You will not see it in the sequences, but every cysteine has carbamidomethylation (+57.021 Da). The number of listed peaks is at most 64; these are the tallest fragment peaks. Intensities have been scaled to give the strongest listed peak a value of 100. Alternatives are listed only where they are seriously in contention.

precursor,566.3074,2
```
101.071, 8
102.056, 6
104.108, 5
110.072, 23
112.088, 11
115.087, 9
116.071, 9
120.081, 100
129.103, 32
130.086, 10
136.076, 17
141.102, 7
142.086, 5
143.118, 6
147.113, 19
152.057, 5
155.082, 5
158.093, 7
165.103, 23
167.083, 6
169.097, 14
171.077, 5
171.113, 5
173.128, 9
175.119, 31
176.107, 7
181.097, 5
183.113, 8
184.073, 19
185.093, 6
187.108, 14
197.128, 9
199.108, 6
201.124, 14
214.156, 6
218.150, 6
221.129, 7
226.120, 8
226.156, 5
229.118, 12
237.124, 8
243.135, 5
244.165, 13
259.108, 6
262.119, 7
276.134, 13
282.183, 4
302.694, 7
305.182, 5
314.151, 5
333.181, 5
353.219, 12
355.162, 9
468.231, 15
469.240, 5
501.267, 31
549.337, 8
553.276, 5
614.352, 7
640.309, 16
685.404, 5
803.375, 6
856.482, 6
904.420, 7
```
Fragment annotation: 101.071 is immonium Q; 102.056 is immonium E; 120.081 is immonium F; 129.103 is y1-18; 130.086 is y1-17; 147.113 is y1; 226.120 is int PAG; 259.108 is b2-17; 276.134 is b2; 282.183 is int IPA; 333.181 is y3; 355.162 is int PAGE; 501.267 is y5; 614.352 is y6; 856.482 is y8
Leading candidate: FQIEIPAGEK
Match confidence: secure
PTMs: none
Chemical formula: C52H82N12O16
Calculated mass: 1130.5972 Da
Matched intensity: 37%
Protein: Signal sequence receptor alpha chain (NCU01146, Q1K756)
Residues: 112-121
Order not fixed by the main ion series: F1-Q2, I3-E4, P6-A7, G8-E9

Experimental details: The sample is from Neurospora crassa. The sample: strain: FGSC 2489; genotype: wild type; medium: Vogel's salts, pre-grown on 2% sucrose; treatment: glucomannodextrins; dose: 2 mM; time: 2 minute; extract: IMAC phosphopeptide enrichment. Protease for the digest: trypsin. Run on Q Exactive.